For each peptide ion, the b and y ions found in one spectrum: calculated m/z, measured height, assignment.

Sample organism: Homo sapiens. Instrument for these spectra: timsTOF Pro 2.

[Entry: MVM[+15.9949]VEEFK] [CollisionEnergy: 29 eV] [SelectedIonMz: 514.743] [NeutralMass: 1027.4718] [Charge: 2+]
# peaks
231.116,442 = b2
294.181,1000 = y2
378.152,274 = b3
477.220,600 = b4
552.266,242 = y4
606.263,389 = b5
651.335,537 = y5
798.370,442 = y6
882.374,432 = b7
897.439,284 = y7

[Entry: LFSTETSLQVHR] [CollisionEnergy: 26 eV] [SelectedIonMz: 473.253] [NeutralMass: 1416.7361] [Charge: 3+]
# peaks
261.160,89 = b2
312.178,342 = y2
370.214,521 = y6²⁺
411.246,642 = y3
420.738,211 = y7²⁺
485.259,553 = y8²⁺
535.783,545 = y9²⁺
539.305,423 = y4
578.282,358 = b5
579.299,325 = y10²⁺
652.389,642 = y5
652.833,764 = y11²⁺
739.421,1000 = y6
840.469,447 = y7
969.511,423 = y8
1070.559,179 = y9

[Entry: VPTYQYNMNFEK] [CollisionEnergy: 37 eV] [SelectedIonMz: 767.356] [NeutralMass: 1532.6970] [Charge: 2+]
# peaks
276.155,817 = y2
298.176,380 = b3
423.224,394 = y3
461.239,634 = b4
537.267,1000 = y4
589.298,648 = b5
668.307,296 = y5
752.361,578 = b6
782.350,296 = y6
866.404,535 = b7
945.413,591 = y7
997.445,183 = b8
1073.472,465 = y8
1236.535,141 = y9
1337.583,366 = y10
1434.636,141 = y11

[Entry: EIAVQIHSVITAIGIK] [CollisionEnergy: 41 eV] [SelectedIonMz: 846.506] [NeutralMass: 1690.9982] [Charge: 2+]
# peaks
243.134,1000 = b2
260.197,765 = y2
314.171,531 = b3
317.218,571 = y3
413.239,684 = b4
430.302,521 = y4
501.340,224 = y5
541.298,796 = b5
602.387,235 = y6
654.382,500 = b6
715.471,521 = y7
791.441,122 = b7
814.540,245 = y8
878.473,224 = b8
901.572,245 = y9
977.541,428 = b9
1038.631,612 = y10
1090.625,122 = b10
1151.715,286 = y11
1279.773,112 = y12

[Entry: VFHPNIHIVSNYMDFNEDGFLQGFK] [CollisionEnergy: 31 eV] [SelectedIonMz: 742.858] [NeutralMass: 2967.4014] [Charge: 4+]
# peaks
294.181,305 = y2
296.676,603 = y5²⁺
298.153,267 = b5²⁺
351.203,847 = y3
370.211,160 = y6²⁺
384.203,458 = b3
423.224,374 = b7²⁺
479.261,427 = y4
479.767,351 = b8²⁺
520.756,260 = y9²⁺
529.301,466 = b9²⁺
572.817,351 = b10²⁺
577.777,397 = y10²⁺
592.345,359 = y5
629.838,321 = b11²⁺
651.312,214 = y11²⁺
708.383,191 = b6
711.370,733 = b12²⁺
739.414,313 = y6
776.890,290 = b13²⁺
796.435,427 = y7
834.404,1000 = b14²⁺
845.442,176 = b7
907.938,336 = b15²⁺
911.462,275 = y8
964.959,198 = b16²⁺
1040.505,160 = y9
1115.505,191 = b19²⁺
1154.548,76 = y10
1189.039,321 = b20²⁺

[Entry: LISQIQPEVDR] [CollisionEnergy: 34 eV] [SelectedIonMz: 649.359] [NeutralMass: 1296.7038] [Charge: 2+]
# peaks
227.175,295 = b2
290.146,182 = y2
314.207,186 = b3
389.214,319 = y3
442.266,221 = b4
518.257,189 = y4
555.350,323 = b5
615.310,1000 = y5
683.409,81 = b6
743.368,365 = y6
856.452,375 = y7
984.511,161 = y8
1008.572,81 = b9
1071.543,365 = y9
1184.627,140 = y10

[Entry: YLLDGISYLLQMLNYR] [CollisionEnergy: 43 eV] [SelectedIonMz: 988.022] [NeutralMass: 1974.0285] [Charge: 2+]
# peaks
505.266,400 = b4
565.309,220 = y4
675.371,220 = b6
696.350,1000 = y5
762.403,740 = b7
937.492,480 = y7
1050.576,200 = y8
1213.640,200 = y9

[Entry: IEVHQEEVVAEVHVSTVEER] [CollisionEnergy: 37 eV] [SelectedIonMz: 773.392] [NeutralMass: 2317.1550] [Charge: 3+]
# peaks
240.134,138 = b4²⁺
243.134,280 = b2
304.162,273 = y2
304.164,167 = b5²⁺
317.164,216 = y5²⁺
342.202,220 = b3
433.204,277 = y3
433.206,174 = b7²⁺
478.743,1000 = y8²⁺
479.261,213 = b4
482.740,121 = b8²⁺
528.278,929 = y9²⁺
532.273,337 = y4
532.275,167 = b9²⁺
567.793,351 = b10²⁺
592.799,528 = y10²⁺
607.320,188 = b5
628.318,319 = y11²⁺
632.314,195 = b11²⁺
633.320,103 = y5
677.852,443 = y12²⁺
681.849,160 = b12²⁺
720.352,858 = y6
727.386,128 = y13²⁺
736.362,347 = b6
750.378,252 = b13²⁺
791.907,181 = y14²⁺
799.912,160 = b14²⁺
819.421,475 = y7
843.428,195 = b15²⁺
856.429,149 = y15²⁺
865.405,195 = b7
920.458,280 = y16²⁺
956.480,319 = y8
964.473,92 = b8
988.987,213 = y17²⁺
1008.008,202 = b18²⁺
1038.521,170 = y18²⁺
1055.548,138 = y9
1063.542,124 = b9
1072.529,99 = b19²⁺
1134.579,78 = b10
1184.591,78 = y10
1255.628,131 = y11
1263.622,46 = b11
1362.690,96 = b12

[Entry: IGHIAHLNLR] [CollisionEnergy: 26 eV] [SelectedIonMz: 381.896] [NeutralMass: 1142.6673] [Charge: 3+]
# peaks
308.172,521 = b3
402.246,833 = y3
515.330,896 = y4
652.389,750 = y5
723.426,229 = y6
836.510,1000 = y7

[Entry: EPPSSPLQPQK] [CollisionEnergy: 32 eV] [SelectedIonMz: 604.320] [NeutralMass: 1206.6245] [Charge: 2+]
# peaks
227.103,122 = b2
324.155,98 = b3
372.224,1000 = y3
500.283,98 = y4
613.367,127 = y5
710.420,258 = y6
797.452,196 = y7
884.484,144 = y8
981.536,86 = y9

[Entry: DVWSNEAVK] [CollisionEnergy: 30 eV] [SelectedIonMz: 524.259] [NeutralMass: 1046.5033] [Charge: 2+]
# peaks
215.103,77 = b2
246.181,242 = y2
317.218,185 = y3
401.182,148 = b3
446.261,145 = y4
488.214,182 = b4
560.304,344 = y5
647.336,1000 = y6
731.299,108 = b6
833.415,461 = y7

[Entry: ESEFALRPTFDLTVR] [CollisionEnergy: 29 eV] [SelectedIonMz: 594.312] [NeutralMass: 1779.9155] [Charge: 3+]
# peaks
375.235,299 = y3
474.761,274 = y8²⁺
488.319,451 = y4
493.193,293 = b4
552.812,616 = y9²⁺
564.230,311 = b5
603.346,360 = y5
609.354,604 = y10²⁺
644.872,1000 = y11²⁺
718.406,537 = y12²⁺
750.414,335 = y6
782.928,500 = y13²⁺
826.444,311 = y14²⁺
851.462,323 = y7
948.515,262 = y8

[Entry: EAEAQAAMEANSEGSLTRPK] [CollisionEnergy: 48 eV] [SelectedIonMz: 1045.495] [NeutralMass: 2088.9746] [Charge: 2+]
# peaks
330.130,1000 = b3
400.267,812 = y3
401.167,490 = b4
501.314,453 = y4
529.225,490 = b5
600.262,962 = b6
614.398,1000 = y5
671.299,1000 = b7
758.452,717 = y7
802.340,906 = b8
974.527,773 = y9
1159.607,415 = y11
1419.690,773 = y13

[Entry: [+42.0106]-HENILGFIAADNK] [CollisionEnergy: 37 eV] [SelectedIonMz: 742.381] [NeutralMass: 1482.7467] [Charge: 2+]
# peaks
261.156,942 = y2
309.119,885 = b2
376.183,577 = y3
536.246,904 = b4
778.409,750 = y7
948.515,1000 = y9
1223.605,827 = b11